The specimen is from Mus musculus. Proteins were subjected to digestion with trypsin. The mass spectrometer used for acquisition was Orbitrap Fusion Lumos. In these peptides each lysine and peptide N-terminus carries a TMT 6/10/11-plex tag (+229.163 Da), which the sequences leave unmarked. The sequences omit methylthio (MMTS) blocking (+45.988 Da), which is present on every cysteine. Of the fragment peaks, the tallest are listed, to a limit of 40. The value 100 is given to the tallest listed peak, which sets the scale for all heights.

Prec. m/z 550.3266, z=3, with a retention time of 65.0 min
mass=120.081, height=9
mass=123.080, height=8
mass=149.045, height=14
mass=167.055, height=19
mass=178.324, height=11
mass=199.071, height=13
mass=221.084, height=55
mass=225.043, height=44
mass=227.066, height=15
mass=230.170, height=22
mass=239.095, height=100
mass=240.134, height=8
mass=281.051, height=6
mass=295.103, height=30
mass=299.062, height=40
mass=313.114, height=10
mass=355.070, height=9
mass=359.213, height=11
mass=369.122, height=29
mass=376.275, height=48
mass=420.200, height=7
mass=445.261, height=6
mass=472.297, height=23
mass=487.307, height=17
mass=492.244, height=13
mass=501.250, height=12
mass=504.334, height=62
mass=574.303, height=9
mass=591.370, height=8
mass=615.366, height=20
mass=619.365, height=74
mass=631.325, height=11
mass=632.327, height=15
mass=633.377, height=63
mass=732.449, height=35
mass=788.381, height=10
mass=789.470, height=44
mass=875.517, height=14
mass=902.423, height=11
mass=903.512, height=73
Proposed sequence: ELFLGNIEQK, probability 99%
Mods: only the fixed ones
Calculated mass: 1647.9602 Da
Intensity explained: 51%
Bonds covered: 9 of 9
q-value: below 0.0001
Peak identities: F immonium = 120.081, intact tag = 230.170, b1 = 359.213, y1 = 376.275, b2 = 472.297, y2-NH3 = 487.307, y2 = 504.334, a3 = 591.370, y3-H2O = 615.366, b3 = 619.365, y3 = 633.377, b4 = 732.449, b5 = 789.470, a6 = 875.517, b6 = 903.512